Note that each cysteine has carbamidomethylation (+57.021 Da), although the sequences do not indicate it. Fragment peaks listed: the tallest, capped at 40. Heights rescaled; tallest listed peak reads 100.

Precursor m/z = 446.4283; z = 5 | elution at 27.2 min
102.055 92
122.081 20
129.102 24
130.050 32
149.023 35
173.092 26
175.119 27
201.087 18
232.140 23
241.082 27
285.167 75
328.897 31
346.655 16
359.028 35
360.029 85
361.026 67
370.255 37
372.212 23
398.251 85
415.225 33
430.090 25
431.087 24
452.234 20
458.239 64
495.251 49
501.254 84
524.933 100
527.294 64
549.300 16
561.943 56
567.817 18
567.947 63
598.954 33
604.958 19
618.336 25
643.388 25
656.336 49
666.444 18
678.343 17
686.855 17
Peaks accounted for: y1 +R at 175.119 | y10+++ at 415.225 | y11++ +E at 686.855 | y11+++ at 458.239 | y12+++ +E at 501.254 | y13+++ +A at 524.933 | y14+++ +E at 567.947 | b2 +RQ at 285.167 | b3 +L at 398.251 | b4 +E at 527.294 | b5 +E at 656.336 | y9-NH3++ at 549.300 | y11-NH3++ at 678.343 | a3 at 370.255 | internal EA-CO at 173.092 | internal EA at 201.087 | Imm-E at 102.055
Candidates, best first:
  RQLEEAEEESQRINANRR	99%
PTMs: none
Molecular formula: C88H150N34O34
Theoretical neutral mass: 2227.1054 Da
Bond coverage: 8 of 17
Residues whose order the peaks leave open: R1-Q2, E9-R17

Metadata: Material from Homo sapiens was analysed. The sample: run type: fraction series; material: ureter tissue; clinical group: healthy; extract: whole tissue protein extract, OFFGel isoelectric focusing prefractionation, tryptic digest; method: Q Exactive, 120 min reversed-phase gradient, DDA; fraction: OFFGel fraction 3. The peptides result from digestion with trypsin. Fragmentation by HCD.